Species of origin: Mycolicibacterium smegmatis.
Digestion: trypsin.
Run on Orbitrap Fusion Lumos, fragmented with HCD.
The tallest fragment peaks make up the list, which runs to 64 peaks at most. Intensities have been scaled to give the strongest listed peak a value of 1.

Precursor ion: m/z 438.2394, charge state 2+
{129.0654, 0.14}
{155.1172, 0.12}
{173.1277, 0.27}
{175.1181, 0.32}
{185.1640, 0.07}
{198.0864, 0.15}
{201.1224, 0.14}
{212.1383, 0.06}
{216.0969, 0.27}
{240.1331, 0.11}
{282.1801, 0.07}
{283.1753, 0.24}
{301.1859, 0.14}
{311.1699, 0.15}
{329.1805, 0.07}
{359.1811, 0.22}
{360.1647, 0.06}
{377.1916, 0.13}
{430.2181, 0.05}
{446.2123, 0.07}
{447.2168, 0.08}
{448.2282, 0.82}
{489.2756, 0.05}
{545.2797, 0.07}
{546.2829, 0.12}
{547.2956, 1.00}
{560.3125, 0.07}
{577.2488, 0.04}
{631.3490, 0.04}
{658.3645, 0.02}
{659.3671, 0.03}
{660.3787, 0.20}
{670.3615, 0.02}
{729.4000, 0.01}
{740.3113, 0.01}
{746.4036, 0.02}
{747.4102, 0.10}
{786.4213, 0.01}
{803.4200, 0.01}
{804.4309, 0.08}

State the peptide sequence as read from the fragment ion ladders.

In neutral form, the 2+ precursor at m/z 438.2394 has a mass of 874.464 Da.

Starting from water plus a proton (19.018), the y series reads from the C-terminus:
y1 175.1181: +156.1003 = R
y? 377.1916: +202.0735 = a gap that could be A + M, or D + S
y? 448.2282: +71.0366 = A
y? 547.2956: +99.0674 = V
y? 660.3787: +113.0831 = L/I
y? 747.4102: +87.0315 = S
y? 804.4309: +57.0207 = G
Delta mass, final y ion to intact peptide (MH+): 71.04 = A

b series, reading in from the N-terminus, initial value a proton (1.007):
b? 129.0654: +128.0581 = a gap that could be Q, or A + G
b? 216.0969: +87.0315 = S
b? 329.1805: +113.0836 = L/I

Result: AGSLVA[gap 202.0735]R, incomplete where a mass is shown. L stands for leucine or isoleucine, which have the same mass.

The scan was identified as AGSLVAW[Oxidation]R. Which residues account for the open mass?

W[Oxidation] accounts for the 202.0735 gap (calc. 202.074).
Total: 874.466 Da calculated, 874.464 Da from the precursor.

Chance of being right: 90%
Peak identities:
y1	175.1181
y2	377.1916
y3	448.2282
y4	547.2956
y5	660.3787
y6	747.4102
y7	804.4309
b2	129.0654
b3	216.0969
b4	329.1805
y2-H2O	359.1811
y2-NH3	360.1647
y3-H2O	430.2181
y6-H2O	729.4000
y7-H2O	786.4213
b3-H2O	198.0864
b4-H2O	311.1699
a4	301.1859
int SL-CO	173.1277
int SL	201.1224